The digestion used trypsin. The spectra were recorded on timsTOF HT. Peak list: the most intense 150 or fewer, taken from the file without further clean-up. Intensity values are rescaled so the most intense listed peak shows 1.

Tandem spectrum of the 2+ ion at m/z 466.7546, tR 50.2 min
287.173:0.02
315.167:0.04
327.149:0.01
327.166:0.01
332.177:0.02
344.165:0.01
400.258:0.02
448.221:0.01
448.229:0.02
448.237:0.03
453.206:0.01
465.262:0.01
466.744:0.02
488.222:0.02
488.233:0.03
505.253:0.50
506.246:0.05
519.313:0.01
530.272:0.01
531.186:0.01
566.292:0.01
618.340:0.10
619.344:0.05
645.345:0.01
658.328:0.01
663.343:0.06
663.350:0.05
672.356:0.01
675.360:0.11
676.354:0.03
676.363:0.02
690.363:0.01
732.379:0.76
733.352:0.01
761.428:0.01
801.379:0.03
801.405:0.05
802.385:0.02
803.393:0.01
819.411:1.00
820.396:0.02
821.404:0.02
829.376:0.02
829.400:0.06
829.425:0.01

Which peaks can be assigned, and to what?
448.229 y3, 505.253 y4, 618.340 y5, 675.360 y6, 732.379 y7, 819.411 y8, 315.167 b4, 488.222 y4-NH3, 658.328 y6-NH3, 801.405 y8-H2O, 287.173 a4, 619.344 y5 M+1, 676.363 y6 M+1

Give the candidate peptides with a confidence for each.
  LSGGIGSWR, probability 99%

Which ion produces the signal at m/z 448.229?
Peak at m/z 448.229, assigned y3: the last 3 residues (SWR), charge 1+.